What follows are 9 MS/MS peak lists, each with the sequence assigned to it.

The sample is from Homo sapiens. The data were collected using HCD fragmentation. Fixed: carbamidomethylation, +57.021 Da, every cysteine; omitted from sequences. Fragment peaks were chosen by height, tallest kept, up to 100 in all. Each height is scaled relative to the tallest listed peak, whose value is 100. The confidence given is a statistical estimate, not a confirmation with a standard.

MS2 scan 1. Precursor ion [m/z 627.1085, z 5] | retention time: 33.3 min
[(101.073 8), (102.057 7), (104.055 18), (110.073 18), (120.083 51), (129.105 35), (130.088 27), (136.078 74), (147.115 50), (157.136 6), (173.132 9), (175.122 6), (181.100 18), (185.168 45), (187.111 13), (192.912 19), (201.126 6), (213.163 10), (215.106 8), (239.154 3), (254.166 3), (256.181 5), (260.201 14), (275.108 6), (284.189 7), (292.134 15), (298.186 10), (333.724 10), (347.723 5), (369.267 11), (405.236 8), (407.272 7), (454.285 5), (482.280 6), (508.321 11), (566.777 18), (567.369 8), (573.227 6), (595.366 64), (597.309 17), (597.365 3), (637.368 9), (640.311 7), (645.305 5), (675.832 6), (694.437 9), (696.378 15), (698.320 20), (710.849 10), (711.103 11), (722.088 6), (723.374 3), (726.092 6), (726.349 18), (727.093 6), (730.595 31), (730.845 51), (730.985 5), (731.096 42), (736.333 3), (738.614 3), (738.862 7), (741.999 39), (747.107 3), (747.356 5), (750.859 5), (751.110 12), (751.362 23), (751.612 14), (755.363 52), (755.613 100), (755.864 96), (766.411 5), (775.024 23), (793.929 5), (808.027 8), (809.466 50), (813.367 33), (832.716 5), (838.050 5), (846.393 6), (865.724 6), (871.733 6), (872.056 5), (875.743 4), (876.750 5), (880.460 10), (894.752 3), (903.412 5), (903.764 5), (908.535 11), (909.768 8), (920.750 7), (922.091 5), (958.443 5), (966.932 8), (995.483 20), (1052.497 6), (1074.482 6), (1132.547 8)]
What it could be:
* N[Deamidated]LPRLVRPEVDVMCTAFHDNEETFLK, 0.95
Monoisotopic mass: 3130.5216 Da
Bond coverage: 15 of 25
Measured neutral mass: 3130.506 Da
Peaks accounted for: 147.115 y1 +K; 260.201 y2 +L; 407.272 y3 +F; 508.321 y4 +T; 637.368 y5 +E; 766.411 y6 +E; 880.460 y7 +N; 995.483 y8 +D; 1132.547 y9 +H; 566.777 y9++; 640.311 y10++ +F; 675.832 y11++ +A; 726.349 y12++ +T; 482.280 b4; 595.366 b5 +L; 298.186 b5++; 694.437 b6 +V; 347.723 b6++; 129.105 y1-H2O; 130.088 y1-NH3; 201.126 a2; 454.285 a4; 567.369 a5; 369.267 int. RLV; 102.057 immonium E; 104.055 immonium M; 110.073 immonium H; 120.083 immonium F

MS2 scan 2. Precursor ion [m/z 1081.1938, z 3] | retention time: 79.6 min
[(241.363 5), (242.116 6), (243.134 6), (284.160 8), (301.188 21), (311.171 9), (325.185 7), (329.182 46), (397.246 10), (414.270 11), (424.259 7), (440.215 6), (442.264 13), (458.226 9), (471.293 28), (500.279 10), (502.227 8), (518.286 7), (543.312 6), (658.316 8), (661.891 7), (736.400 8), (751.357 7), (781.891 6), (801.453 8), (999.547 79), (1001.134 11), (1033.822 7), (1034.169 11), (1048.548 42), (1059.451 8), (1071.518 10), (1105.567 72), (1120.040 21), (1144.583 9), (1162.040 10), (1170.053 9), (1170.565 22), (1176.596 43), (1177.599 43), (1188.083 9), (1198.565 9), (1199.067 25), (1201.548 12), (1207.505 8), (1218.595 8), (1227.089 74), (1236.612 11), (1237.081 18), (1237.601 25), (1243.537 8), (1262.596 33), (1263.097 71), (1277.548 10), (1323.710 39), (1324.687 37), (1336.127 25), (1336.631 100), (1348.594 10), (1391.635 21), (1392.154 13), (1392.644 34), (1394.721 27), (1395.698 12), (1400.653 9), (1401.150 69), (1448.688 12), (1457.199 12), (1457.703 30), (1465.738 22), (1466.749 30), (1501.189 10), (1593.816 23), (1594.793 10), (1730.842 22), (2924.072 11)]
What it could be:
* GSALLEFAGGTSFGSEHQAAFAGPSGAYREGVL, 0.90
Monoisotopic mass: 3240.5476 Da
Bond coverage: 15 of 32
Measured neutral mass: 3240.560 Da
Peaks accounted for: 736.400 y6; 1048.548 y10; 1105.567 y11 +G; 1176.596 y12 +A; 1394.721 y14 +AF; 1465.738 y15 +A; 1593.816 y16 +Q; 1730.842 y17 +H; 1170.053 y23++; 1198.565 y24++ +G; 1227.089 y25++ +G; 1262.596 y26++ +A; 1336.127 y27++ +F; 1400.653 y28++ +E; 1457.199 y29++ +L; 329.182 b4; 442.264 b5 +L; 1391.635 y28-H2O++; 1392.154 y28-NH3++; 1448.688 y29-NH3++; 311.171 b4-H2O; 424.259 b5-H2O; 301.188 a4; 414.270 a5; 242.116 int. GPS; 1170.565 y23++ iso1; 1177.599 y12 iso1; 1199.067 y24++ iso1; 1263.097 y26++ iso1; 1392.644 y28-NH3++ iso1; 1457.703 y29++ iso1; 1466.749 y15 iso1

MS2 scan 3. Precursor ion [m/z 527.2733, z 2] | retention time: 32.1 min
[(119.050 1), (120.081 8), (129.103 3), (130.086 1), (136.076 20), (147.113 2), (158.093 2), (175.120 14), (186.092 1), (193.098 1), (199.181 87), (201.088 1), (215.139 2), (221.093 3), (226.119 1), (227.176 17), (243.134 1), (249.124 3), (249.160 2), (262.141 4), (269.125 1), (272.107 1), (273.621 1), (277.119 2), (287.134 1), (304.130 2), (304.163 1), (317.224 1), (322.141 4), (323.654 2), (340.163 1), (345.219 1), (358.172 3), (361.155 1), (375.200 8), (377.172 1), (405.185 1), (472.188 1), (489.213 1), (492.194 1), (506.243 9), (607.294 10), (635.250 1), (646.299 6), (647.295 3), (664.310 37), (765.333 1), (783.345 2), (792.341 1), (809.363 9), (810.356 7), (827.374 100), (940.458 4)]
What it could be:
* LIYGTMAER, 0.99
Monoisotopic mass: 1052.5325 Da
Bond coverage: 8 of 8
Measured neutral mass: 1052.532 Da
Peaks accounted for: 175.120 y1 +R; 304.163 y2 +E; 375.200 y3 +A; 506.243 y4 +M; 607.294 y5 +T; 664.310 y6 +G; 827.374 y7 +Y; 940.458 y8 +I; 227.176 b2 +LI; 158.093 y1-NH3; 287.134 y2-NH3; 358.172 y3-NH3; 489.213 y4-NH3; 646.299 y6-H2O; 323.654 y6-H2O++; 809.363 y7-H2O; 405.185 y7-H2O++; 199.181 a2; 193.098 int. YG-CO; 201.088 int. AE; 221.093 int. YG; 304.130 int. YGT-H2O; 322.141 int. YGT; 361.155 int. GTMA; 136.076 immonium Y

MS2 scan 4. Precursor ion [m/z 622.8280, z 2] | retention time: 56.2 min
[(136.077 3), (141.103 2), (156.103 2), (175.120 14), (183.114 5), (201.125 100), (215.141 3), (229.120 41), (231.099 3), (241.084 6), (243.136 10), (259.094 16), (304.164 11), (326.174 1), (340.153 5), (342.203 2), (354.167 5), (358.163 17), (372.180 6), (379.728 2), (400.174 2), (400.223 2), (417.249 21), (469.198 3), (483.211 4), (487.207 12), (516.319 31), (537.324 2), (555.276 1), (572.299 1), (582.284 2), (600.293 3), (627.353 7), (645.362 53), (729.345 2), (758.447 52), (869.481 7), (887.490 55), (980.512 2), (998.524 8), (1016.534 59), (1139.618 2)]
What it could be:
* DLEELEVLER, 0.99
Monoisotopic mass: 1243.6296 Da
Bond coverage: 8 of 9
Measured neutral mass: 1243.641 Da
Peaks accounted for: 175.120 y1 +R; 304.164 y2 +E; 417.249 y3 +L; 516.319 y4 +V; 645.362 y5 +E; 758.447 y6 +L; 379.728 y6++; 887.490 y7 +E; 1016.534 y8 +E; 229.120 b2 +DL; 358.163 b3 +E; 487.207 b4 +E; 600.293 b5 +L; 400.223 y3-NH3; 627.353 y5-H2O; 869.481 y7-H2O; 998.524 y8-H2O; 340.153 b3-H2O; 469.198 b4-H2O; 582.284 b5-H2O; 201.125 a2; 572.299 a5; 215.141 int. LE-CO; 231.099 int. EE-CO; 241.084 int. EE-H2O; 243.136 int. LE; 259.094 int. EE; 342.203 int. LEV; 354.167 int. LEE-H2O; 372.180 int. LEE

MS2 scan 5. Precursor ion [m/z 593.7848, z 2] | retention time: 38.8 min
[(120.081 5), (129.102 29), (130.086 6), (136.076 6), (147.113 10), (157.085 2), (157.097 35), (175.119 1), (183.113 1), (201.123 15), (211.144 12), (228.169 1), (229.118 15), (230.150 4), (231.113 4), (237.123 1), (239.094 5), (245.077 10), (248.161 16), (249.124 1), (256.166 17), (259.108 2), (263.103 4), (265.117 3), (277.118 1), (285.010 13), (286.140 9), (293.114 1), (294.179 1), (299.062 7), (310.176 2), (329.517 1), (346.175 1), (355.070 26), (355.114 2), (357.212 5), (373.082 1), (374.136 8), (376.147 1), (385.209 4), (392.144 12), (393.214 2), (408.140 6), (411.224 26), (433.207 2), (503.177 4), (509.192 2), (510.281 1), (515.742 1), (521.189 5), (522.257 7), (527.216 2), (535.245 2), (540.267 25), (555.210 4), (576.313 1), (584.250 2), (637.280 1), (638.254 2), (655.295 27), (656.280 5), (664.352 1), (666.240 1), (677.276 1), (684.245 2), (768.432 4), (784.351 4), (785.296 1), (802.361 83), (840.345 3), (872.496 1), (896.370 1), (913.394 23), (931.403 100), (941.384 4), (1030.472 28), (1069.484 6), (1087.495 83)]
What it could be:
* VGVEFDEYTK, 0.99
Monoisotopic mass: 1185.5554 Da
Bond coverage: 9 of 9
Measured neutral mass: 1185.555 Da
Peaks accounted for: 147.113 y1 +K; 248.161 y2 +T; 411.224 y3 +Y; 540.267 y4 +E; 655.295 y5 +D; 802.361 y6 +F; 931.403 y7 +E; 1030.472 y8 +V; 515.742 y8++; 1087.495 y9 +G; 157.097 b2 +VG; 256.166 b3 +V; 385.209 b4 +E; 130.086 y1-NH3; 230.150 y2-H2O; 393.214 y3-H2O; 522.257 y4-H2O; 637.280 y5-H2O; 784.351 y6-H2O; 913.394 y7-H2O; 1069.484 y9-H2O; 535.245 y9-H2O++; 129.102 a2; 228.169 a3; 357.212 a4; 201.123 int. VE-CO; 229.118 int. VE; 237.123 int. YT-CO; 245.077 int. DE; 249.124 int. EF-CO; 259.108 int. EF-H2O; 263.103 int. FD; 265.117 int. YT; 277.118 int. EF; 286.140 int. GVE; 293.114 int. EY; 374.136 int. EFD-H2O; 392.144 int. EFD; 408.140 int. DEY; 433.207 int. GVEF; 509.192 int. DEYT; 521.189 int. EFDE; 555.210 int. FDEY; 120.081 immonium F; 136.076 immonium Y

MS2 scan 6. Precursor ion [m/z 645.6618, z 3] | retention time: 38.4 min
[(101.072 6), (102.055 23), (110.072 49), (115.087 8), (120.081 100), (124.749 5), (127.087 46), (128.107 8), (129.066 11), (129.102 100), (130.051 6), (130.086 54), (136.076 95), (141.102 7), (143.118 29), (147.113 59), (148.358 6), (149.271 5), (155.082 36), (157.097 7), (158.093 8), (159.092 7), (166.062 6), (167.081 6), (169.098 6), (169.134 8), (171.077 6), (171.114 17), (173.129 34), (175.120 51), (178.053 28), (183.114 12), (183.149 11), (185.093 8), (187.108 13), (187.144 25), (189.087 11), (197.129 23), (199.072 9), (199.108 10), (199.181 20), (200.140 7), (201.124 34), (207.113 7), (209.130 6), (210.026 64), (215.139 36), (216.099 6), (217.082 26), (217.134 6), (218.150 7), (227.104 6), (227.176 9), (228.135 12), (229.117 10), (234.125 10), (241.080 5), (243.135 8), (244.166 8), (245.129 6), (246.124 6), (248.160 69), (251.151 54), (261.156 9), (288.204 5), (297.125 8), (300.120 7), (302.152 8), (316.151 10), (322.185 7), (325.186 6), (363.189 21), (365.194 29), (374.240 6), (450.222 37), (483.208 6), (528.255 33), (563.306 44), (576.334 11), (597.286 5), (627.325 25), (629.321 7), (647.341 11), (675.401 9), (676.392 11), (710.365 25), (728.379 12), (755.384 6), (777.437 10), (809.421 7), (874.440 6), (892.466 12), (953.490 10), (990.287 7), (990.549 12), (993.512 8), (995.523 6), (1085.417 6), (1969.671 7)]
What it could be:
* LHNYVTVDTDTLLSDTK, 0.99
Monoisotopic mass: 1933.9633 Da
Bond coverage: 14 of 16
Measured neutral mass: 1933.964 Da
Peaks accounted for: 147.113 y1 +K; 248.160 y2 +T; 363.189 y3 +D; 450.222 y4 +S; 563.306 y5 +L; 676.392 y6 +L; 777.437 y7 +T; 892.466 y8 +D; 993.512 y9 +T; 251.151 b2 +LH; 365.194 b3 +N; 528.255 b4 +Y; 627.325 b5 +V; 728.379 b6 +T; 129.102 y1-H2O; 130.086 y1-NH3; 710.365 b6-H2O; 316.151 int. TVD; 110.072 immonium H; 136.076 immonium Y

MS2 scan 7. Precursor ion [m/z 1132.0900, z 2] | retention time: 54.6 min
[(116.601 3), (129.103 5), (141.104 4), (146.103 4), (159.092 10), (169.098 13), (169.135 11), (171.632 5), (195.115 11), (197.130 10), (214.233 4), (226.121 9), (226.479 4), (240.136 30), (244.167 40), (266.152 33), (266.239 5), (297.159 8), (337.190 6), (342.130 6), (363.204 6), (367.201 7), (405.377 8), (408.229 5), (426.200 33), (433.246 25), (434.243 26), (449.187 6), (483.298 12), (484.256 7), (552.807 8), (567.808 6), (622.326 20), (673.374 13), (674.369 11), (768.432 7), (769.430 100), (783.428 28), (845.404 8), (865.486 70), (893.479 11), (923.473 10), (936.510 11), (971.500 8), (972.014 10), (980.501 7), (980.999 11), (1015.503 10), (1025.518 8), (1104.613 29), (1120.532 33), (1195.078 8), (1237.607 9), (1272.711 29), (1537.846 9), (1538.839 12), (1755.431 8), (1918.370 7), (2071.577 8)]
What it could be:
* [Acetyl]-AEPVWTPPAPAPAAPPSTPAAPK, 0.90
Monoisotopic mass: 2262.1685 Da
Bond coverage: 7 of 22
Measured neutral mass: 2262.165 Da
Peaks accounted for: 244.167 y2 +PK; 483.298 y5 +PAA; 768.432 y8 +PST; 865.486 y9 +P; 1104.613 y12 +PAA; 552.807 y12++; 1272.711 y14 +PA; 1537.846 y17 +PPA; 769.430 y17++; 129.103 y1-H2O; 240.136 int. APA; 266.152 int. PPA; 337.190 int. PAPA; 363.204 int. PPAP; 367.201 int. TPPA; 408.229 int. PAPAA; 434.243 int. PPAPA; 484.256 int. PVWT; 159.092 immonium W; 1538.839 y17 iso1

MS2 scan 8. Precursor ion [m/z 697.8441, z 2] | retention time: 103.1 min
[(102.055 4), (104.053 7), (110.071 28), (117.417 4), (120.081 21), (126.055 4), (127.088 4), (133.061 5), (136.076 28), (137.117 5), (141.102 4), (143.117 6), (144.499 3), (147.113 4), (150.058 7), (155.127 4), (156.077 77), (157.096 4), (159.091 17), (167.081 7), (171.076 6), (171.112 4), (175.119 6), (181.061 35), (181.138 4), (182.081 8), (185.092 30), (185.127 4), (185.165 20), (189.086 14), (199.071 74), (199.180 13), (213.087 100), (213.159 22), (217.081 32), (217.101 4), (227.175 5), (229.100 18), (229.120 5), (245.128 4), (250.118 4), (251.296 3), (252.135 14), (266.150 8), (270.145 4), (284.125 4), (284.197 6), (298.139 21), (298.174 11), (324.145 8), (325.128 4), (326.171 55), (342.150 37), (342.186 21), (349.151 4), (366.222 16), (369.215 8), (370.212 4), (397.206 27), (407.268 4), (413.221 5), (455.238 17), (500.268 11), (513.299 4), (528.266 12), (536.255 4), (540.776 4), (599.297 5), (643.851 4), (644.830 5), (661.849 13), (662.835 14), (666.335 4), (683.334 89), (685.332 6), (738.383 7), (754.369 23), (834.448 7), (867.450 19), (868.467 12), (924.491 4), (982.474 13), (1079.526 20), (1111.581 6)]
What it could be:
* ESVPDLAPMLWH, 0.99
Monoisotopic mass: 1393.6700 Da
Bond coverage: 9 of 11
Measured neutral mass: 1393.674 Da
Peaks accounted for: 156.077 y1 +H; 342.150 y2 +W; 455.238 y3 +L; 683.334 y5 +PM; 754.369 y6 +A; 867.450 y7 +L; 982.474 y8 +D; 1079.526 y9 +P; 217.081 b2 +ES; 324.145 y2-H2O; 199.071 b2-H2O; 298.139 b3-H2O; 102.055 a1; 189.086 a2; 185.092 int. PD-CO; 185.127 int. LA; 213.087 int. PD; 229.100 int. PM; 229.120 int. DL; 326.171 int. PDL; 397.206 int. PDLA; 413.221 int. LAPM; 104.053 immonium M; 110.071 immonium H; 159.091 immonium W

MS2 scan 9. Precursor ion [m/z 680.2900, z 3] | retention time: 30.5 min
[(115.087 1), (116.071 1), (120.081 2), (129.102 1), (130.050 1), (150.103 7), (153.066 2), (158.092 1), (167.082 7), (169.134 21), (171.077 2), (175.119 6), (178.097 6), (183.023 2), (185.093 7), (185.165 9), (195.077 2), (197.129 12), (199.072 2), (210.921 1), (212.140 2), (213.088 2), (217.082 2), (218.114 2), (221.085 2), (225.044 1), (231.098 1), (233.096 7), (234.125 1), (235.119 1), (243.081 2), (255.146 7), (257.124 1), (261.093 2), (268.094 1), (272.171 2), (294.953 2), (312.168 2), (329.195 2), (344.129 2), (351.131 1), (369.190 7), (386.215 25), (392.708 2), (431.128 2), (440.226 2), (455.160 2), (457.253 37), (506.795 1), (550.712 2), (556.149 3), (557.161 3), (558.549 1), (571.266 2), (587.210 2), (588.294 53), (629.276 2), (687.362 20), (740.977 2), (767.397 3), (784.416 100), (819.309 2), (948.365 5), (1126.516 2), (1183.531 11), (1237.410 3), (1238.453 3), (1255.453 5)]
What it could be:
* [Carbamyl]-MAERCSETSCPVMAGGPR, 0.90
Monoisotopic mass: 2037.8489 Da
Bond coverage: 8 of 17
Measured neutral mass: 2037.848 Da
Peaks accounted for: 175.119 y1 +R; 272.171 y2 +P; 329.195 y3 +G; 386.215 y4 +G; 457.253 y5 +A; 588.294 y6 +M; 687.362 y7 +V; 784.416 y8 +P; 392.708 y8++; 1255.453 b10; 158.092 y1-NH3; 255.146 y2-NH3; 312.168 y3-NH3; 369.190 y4-NH3; 440.226 y5-NH3; 571.266 y6-NH3; 169.134 int. PV-CO; 197.129 int. PV; 199.072 int. SE-H2O; 213.088 int. ET-H2O; 217.082 int. SE; 231.098 int. ET